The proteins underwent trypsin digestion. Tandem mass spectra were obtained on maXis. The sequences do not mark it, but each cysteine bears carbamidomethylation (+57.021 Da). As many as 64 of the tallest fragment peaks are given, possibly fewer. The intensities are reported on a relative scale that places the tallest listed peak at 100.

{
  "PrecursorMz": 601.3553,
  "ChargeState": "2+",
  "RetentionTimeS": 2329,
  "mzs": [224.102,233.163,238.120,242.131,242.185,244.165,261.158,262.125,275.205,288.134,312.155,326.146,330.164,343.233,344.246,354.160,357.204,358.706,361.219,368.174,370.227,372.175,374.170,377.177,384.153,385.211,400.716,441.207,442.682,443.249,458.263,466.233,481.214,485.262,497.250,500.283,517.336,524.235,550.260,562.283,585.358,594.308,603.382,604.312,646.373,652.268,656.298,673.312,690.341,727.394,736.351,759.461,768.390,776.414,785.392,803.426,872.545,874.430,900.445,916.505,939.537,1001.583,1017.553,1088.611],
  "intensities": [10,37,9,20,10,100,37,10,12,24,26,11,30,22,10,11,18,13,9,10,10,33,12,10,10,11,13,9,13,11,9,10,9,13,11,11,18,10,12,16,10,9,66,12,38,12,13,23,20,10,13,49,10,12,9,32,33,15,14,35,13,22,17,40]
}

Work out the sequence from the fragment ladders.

The precursor at m/z 601.3553, charge 2+, has a neutral mass of 1200.696 Da.

Here is the y series, read from the C-terminus and starting from water plus a proton (19.018):
y2 275.205: +256.187 = a mass that would fit K + K
y4 517.336: +242.131 = possibly E + L/I, or K + N
y5 646.373: +129.037 = E
y6 759.461: +113.088 = L/I
y7 872.545: +113.084 = L/I
y8 1001.583: +129.038 = E
y9 1088.611: +87.028 = S
MH+ exceeds the last y ion by 113.09, corresponding to L/I

We read the b series from the N-terminus, starting from a proton (1.007):
b? 330.164: +329.157 = a stretch of undetermined residues
b? 443.249: +113.085 = L/I

These steps get as far as LSELLE{242.131}{256.187}, leaving the gaps open. I and L are not distinguished.

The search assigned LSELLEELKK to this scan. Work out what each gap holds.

242.131: EL, 242.127 by calculation
256.187: KK, 256.190 by calculation
Peptide mass: 1200.697 Da (calculated).

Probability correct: 90%
Not ruled out: LSELLGIEVTK, 10%
Ions assigned for the leading candidate:
- y2, 275.205
- b3-H2O, 312.155
- b3, 330.164
- internal LEE, 372.175
- b4, 443.249
- internal ELLE, 485.262
- y4, 517.336
- y5, 646.373
- y6, 759.461
- y7, 872.545
- y8, 1001.583
- y9, 1088.611